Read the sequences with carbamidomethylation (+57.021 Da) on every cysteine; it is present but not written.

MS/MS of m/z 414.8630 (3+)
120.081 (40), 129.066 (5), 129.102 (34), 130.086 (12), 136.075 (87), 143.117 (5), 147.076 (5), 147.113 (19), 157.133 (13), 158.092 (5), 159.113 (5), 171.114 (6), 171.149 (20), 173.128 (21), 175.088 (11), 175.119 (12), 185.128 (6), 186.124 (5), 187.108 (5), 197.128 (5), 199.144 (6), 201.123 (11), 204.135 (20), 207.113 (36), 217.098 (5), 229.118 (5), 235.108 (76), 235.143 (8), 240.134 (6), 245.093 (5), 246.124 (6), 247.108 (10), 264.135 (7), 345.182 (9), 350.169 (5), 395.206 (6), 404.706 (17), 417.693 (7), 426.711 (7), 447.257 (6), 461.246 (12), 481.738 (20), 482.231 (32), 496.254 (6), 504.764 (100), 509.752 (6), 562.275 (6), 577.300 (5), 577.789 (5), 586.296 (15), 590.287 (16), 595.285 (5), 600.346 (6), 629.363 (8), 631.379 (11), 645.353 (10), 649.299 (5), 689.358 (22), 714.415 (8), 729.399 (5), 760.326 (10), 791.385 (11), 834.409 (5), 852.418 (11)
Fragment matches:
imm. F: 120.081
y1-H2O: 129.102
y1-NH3: 130.086
imm. Y: 136.075
y1: 147.113
y2-H2O: 186.124
y2-NH3: 187.108
y2: 204.135
a2: 235.108
b2-H2O: 245.093
y6++: 345.182
y7++: 426.711
y8-H2O++: 481.738
y8-NH3++: 482.231
y5: 590.287
y6: 689.358
y7-H2O: 834.409
y7: 852.418
Top hit: DFQYVDRDGK
Confidence: 99%
Molecular formula: C54H79N15O19 | Theoretical neutral mass: 1241.5677 Da | Precursor mass error: -0.4 ppm | Bonds covered: 5 of 9 | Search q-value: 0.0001

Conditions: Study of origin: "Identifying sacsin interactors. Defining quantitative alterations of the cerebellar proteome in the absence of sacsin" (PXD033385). Species in the dataset: Homo sapiens and Mus musculus. Experimental condition: strain: C57BL/6; material: cerebellum; genotype: Sacs knockout; extract: whole tissue lysate (8 M urea); method: Orbitrap Exploris 480. Proteins were subjected to digestion with trypsin. Fragmented by HCD.